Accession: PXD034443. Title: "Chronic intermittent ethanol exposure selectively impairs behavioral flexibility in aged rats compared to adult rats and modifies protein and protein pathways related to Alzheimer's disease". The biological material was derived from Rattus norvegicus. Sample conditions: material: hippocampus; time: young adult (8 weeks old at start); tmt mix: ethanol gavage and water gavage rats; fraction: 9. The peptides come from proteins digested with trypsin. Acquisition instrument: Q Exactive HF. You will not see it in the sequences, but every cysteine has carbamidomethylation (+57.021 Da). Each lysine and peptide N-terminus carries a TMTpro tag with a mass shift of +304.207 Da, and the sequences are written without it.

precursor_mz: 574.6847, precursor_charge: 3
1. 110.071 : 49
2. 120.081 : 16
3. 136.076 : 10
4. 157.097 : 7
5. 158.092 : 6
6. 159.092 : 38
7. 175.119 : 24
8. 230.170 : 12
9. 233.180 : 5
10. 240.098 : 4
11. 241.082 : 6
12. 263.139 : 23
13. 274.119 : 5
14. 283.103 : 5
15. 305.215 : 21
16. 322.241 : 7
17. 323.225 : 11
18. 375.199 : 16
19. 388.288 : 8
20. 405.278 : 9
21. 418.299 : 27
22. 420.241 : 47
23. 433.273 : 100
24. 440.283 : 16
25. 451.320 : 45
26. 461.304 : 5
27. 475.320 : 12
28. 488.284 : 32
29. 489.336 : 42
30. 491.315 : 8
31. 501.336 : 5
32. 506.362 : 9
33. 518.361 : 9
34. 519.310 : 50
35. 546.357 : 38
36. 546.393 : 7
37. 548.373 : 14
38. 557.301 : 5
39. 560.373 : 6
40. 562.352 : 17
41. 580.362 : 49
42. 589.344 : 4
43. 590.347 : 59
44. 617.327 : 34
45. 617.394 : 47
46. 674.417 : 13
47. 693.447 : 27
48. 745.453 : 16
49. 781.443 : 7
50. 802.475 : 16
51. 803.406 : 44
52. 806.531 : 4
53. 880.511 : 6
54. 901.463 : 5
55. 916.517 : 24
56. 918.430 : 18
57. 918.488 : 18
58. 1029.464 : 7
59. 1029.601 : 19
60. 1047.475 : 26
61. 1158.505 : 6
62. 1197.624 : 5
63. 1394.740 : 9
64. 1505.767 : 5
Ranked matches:
  LAQQGNLLEK | very strong, 99%
Molecular formula: C64[13C]14H134N16[15N]4O22
Mass error: -0.6 ppm
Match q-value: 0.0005
Measured neutral mass: 1721.032 Da
Order taken from the database: none
Peak assignments: 580.362 -> y2, 617.394 -> b3, 451.320 -> y1, 489.336 -> b2, 693.447 -> y3, 418.299 -> b1, 916.517 -> b6, 305.215 -> whole tag, 1029.601 -> b7, 562.352 -> y2-H2O, 802.475 -> b5, 745.453 -> b4, 806.531 -> y4